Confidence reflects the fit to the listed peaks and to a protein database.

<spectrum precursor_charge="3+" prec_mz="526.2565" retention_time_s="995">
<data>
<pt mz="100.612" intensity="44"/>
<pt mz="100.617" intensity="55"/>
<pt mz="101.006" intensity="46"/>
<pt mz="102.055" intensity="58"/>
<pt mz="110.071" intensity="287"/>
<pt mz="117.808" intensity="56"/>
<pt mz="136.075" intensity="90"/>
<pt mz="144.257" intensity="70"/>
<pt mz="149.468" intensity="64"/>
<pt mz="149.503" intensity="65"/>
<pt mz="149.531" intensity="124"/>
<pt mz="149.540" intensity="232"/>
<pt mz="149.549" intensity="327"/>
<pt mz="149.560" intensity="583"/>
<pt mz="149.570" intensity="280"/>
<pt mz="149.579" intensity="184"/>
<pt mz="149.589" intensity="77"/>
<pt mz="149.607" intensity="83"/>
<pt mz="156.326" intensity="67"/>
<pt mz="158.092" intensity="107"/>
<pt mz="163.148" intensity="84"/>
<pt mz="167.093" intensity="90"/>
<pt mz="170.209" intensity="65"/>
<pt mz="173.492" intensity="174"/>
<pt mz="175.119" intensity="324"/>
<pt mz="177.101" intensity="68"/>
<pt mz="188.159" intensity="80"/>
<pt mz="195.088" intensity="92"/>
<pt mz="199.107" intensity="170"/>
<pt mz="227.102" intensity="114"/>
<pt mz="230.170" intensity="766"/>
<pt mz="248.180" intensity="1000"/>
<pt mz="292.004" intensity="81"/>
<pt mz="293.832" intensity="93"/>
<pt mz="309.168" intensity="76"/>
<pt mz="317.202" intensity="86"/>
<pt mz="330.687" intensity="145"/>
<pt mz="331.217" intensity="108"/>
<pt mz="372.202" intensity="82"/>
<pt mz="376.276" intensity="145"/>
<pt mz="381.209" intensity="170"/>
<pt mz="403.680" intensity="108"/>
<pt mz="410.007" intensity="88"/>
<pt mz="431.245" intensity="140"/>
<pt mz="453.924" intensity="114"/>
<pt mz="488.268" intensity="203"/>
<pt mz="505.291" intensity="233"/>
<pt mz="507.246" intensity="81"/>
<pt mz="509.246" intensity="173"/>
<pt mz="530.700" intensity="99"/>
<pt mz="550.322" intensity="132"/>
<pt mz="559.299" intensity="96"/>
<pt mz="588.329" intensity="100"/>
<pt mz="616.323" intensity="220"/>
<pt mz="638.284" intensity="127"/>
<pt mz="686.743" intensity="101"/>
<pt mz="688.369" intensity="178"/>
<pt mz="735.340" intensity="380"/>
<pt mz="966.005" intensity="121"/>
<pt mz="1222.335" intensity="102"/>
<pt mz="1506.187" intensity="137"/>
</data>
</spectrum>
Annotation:
| m/z | ion |
|---|---|
| 175.119 | y1+ +R |
| 509.246 | y4+ +GNY |
| 638.284 | y5+ +E |
| 735.340 | y6+ +P |
| 317.202 | b1+ +(+229.16)-S |
| 431.245 | b2+ +N |
| 488.268 | b3+ +G |
| 616.323 | b4+ +Q |
| 158.092 | y1-NH3+ |
| 588.329 | a4+ |
| 102.055 | immonium E |
| 136.075 | immonium Y |
| 230.170 | whole tag |
ID: (+229.16)-SNGQPEPEGNYR
Confidence: 99%
Mods: a TMT 6/10/11-plex tag on the N-terminus
Theoretical neutral mass: 1575.7480 Da
Precursor error: -0.2 ppm
Cleavages seen: 8 of 11
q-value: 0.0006
Observed mass: 1575.748 Da
Stretches of unproven order: P5-E6, G9-Y11

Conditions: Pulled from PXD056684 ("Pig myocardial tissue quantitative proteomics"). In terms of species, the sample is from Sus scrofa domesticus. The sample: strain: Large White; material: myocardial tissue. Proteolytic enzyme: trypsin. The instrument was Orbitrap Fusion, and the fragmentation method was HCD.